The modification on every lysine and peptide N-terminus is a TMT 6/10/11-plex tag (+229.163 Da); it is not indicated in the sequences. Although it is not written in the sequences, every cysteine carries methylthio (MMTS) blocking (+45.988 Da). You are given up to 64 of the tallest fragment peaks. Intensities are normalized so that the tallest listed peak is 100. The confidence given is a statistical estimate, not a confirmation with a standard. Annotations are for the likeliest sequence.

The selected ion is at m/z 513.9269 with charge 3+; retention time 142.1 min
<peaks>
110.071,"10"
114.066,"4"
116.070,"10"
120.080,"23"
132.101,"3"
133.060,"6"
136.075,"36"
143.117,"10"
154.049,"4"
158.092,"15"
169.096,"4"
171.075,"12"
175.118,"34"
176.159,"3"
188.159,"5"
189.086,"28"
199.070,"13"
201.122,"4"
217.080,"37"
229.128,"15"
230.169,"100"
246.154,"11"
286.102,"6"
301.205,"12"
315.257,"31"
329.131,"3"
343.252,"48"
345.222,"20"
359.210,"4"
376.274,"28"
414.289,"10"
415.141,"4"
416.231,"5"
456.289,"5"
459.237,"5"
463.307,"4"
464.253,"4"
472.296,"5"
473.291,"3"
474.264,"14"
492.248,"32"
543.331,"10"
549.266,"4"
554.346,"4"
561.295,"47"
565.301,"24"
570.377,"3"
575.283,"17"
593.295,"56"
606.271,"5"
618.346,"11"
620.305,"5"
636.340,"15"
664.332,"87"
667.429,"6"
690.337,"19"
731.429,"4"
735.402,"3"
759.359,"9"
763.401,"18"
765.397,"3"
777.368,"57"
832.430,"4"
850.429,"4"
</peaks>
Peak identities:
y(1)	175.118
y(2)	246.154
y(3)	345.222
y(4)	474.264
y(5)	561.295
y(6)	690.337
y(7)	777.368
b(1)	343.252
b(2)	492.248
b(3)	593.295
b(4)	664.332
b(5)	763.401
b(6)	850.429
y(1)-NH3	158.092
y(2)-NH3	229.128
y(7)-H2O	759.359
b(3)-H2O	575.283
a(1)	315.257
a(2)	464.253
a(3)	565.301
a(4)	636.340
a(5)	735.402
internal-SE-CO	189.086
internal-SE-H2O	199.070
internal-SE	217.080
intact tag	230.169
Proposed sequence: LCTAVSESEVAR
Assignment confidence: 99%
Modified residues: only the fixed ones | Chemical formula: C60[13C]4H111N16[15N]O22S2 | Monoisotopic mass: 1538.7636 Da | Precursor error: -3.0 ppm | Matched intensity: 73% | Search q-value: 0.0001 | Source protein: Mitochondrial-processing peptidase subunit beta (Pmpcb, Q03346) | Location: 388-399 | Residues the ladder does not order: none

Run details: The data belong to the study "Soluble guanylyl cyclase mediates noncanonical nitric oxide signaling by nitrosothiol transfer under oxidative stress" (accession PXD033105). Species in the dataset: Mus musculus and Rattus norvegicus. Protein cleavage by trypsin. The spectra were recorded on Q Exactive HF.